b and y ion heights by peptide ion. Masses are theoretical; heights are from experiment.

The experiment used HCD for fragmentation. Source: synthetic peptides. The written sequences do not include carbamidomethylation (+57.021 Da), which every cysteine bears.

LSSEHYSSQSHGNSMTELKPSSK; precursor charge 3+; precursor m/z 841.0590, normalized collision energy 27
418.230 100 y4
554.257 35 b5
622.271 19 b11++
639.822 18 y12++
650.781 16 b12++
659.409 16 y6
707.803 25 b13++
717.320 36 b6
751.319 26 b14++
804.352 27 b7
859.412 16 y16++
889.499 22 y8
902.928 66 y17++
931.884 40 b17++
984.460 86 y18++
988.426 44 b18++
1019.443 13 b9
1020.539 19 y9
1052.474 66 b19++
1052.990 80 y19++
1161.027 22 y21++
1204.543 18 y22++
1278.636 23 y12

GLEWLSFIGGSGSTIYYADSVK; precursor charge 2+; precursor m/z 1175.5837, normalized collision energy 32
147.113 6 y1
171.113 24 b2
246.181 3 y2
300.155 30 b3
333.213 13 y3
448.240 16 y4
486.235 28 b4
519.277 31 y5
599.319 18 b5
674.325 3 y13++
682.341 38 y6
686.351 13 b6
759.378 2 y15++
833.419 14 b7
845.404 43 y7
946.503 6 b8
958.488 10 y8
1003.525 1 b9
1059.536 8 y9
1060.546 4 b10
1146.568 7 y10
1147.578 3 b11
1203.589 20 y11
1204.600 9 b12
1290.621 11 y12
1291.632 6 b13
1347.643 25 y13
1404.664 100 y14
1517.748 35 y15
1664.817 15 y16
1751.849 26 y17
1864.933 4 y18

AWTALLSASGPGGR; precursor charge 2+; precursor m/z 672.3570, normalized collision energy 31
175.119 3 y1
232.140 2 y2
258.124 31 b2
289.162 1 y3
359.171 16 b3
386.215 9 y4
401.214 1 y9++
430.208 11 b4
443.236 27 y5
457.756 1 y10++
530.268 31 y6
543.293 12 b5
601.305 33 y7
656.377 3 b6
688.337 100 y8
743.409 1 b7
801.421 76 y9
814.446 1 b8
901.478 1 b9
914.505 33 y10
985.543 24 y11
1086.590 32 y12